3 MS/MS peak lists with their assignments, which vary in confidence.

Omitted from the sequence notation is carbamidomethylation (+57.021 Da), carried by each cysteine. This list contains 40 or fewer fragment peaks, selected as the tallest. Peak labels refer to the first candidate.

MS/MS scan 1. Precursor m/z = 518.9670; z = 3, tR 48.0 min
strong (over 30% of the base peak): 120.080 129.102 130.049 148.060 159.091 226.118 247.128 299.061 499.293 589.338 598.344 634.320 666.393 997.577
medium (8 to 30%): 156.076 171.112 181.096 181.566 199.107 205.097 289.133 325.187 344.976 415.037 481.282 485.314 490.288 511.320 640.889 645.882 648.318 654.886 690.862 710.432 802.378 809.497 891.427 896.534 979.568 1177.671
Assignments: y1 148.060, y2 247.128, b4 485.314, b6 710.432, b7 809.497, b8 896.534, b9 997.577, b9++ 499.293, b11++ 598.344, b12++ 654.886, y1-H2O 130.049, b9-H2O 979.568, b9-H2O++ 490.288, b11-H2O 1177.671, b11-H2O++ 589.338, b12-H2O++ 645.882, internal-TP-CO 171.112, internal-TP-H2O 181.096, internal-TP 199.107, internal-PQ 226.118, internal-VPQ 325.187
Matches: {"TRKVPQVSTPTLVE": "99%"}

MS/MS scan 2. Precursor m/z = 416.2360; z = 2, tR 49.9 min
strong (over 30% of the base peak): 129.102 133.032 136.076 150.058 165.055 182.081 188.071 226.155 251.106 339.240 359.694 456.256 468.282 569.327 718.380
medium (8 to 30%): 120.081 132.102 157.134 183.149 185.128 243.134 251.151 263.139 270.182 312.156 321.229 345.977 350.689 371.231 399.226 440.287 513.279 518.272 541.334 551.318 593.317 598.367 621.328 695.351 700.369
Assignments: y1 150.058, y2 251.106, y6 718.380, y6++ 359.694, b2 243.134, b3 371.231, b4 468.282, y6-H2O 700.369, y6-H2O++ 350.689, a4 440.287, internal-KPI 339.240
Matches: {"LEKPITM": "75%", "LPKIETM": "15%"}

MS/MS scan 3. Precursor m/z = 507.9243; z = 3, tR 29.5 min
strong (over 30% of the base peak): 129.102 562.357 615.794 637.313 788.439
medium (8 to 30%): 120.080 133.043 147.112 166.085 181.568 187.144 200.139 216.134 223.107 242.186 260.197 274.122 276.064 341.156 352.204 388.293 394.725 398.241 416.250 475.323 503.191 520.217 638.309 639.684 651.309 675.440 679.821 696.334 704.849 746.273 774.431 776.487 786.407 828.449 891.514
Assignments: y1 147.112, y2 260.197, y3 388.293, y4 475.323, y5 562.357, y6 675.440, y7 776.487, y8 891.514, b2 274.122, b4 503.191, b6 746.273, y1-H2O 129.102, y2-H2O 242.186, b12-NH3++ 679.821, internal-ISSK 416.250, C(cam) immonium 133.043
Matches: {"ICDNQDTISSKLK": "99%"}

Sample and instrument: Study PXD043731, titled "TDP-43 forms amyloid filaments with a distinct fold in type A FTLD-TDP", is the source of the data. Taxon: Homo sapiens. The study determines cryo-EM structures of assembled TDP-43 filaments from prefrontal cortex of individuals with type A FTLD-TDP. Mass spectrometry of the sarkosyl-insoluble, pronase-treated filament fraction was used to identify post-translational modifications of assembled TDP-43. The two runs are STAGE-tip fractions of chymotryptic digests; there is no control group. The digestion used chymotrypsin. Acquired on Orbitrap Eclipse with HCD.